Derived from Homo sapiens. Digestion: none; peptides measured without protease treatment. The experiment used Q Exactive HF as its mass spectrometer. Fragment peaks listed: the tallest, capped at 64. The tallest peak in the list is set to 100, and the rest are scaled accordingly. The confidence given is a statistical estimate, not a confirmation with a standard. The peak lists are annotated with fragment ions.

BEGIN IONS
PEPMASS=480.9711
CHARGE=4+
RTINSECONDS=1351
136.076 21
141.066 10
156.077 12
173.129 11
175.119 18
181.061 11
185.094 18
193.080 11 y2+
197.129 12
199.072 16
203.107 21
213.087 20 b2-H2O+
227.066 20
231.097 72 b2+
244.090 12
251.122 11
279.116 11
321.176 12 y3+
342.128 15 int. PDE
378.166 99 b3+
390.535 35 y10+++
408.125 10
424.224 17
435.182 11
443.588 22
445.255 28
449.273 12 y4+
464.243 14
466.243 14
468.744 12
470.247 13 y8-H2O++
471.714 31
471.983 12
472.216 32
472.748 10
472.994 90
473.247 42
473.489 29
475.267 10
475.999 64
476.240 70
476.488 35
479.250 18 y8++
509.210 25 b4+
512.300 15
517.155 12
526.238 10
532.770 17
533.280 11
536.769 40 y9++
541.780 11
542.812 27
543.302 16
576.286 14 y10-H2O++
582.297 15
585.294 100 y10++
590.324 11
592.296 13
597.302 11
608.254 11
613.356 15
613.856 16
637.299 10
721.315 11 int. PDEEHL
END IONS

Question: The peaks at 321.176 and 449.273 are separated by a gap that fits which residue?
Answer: It works out to 128.097, which fits lysine (K) (residue mass 128.095).

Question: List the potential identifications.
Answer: TEFMQDPDEEHLKKSS
Match confidence: 0.99

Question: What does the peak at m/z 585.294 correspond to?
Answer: What appears at m/z 585.294 is y10++, namely the last 10 residues (PDEEHLKKSS), charge 2+.

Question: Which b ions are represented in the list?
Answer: b2, b3 and b4.

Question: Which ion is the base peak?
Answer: Ion: y10++. m/z: 585.294. Corresponds to the last 10 residues (PDEEHLKKSS), charge 2+.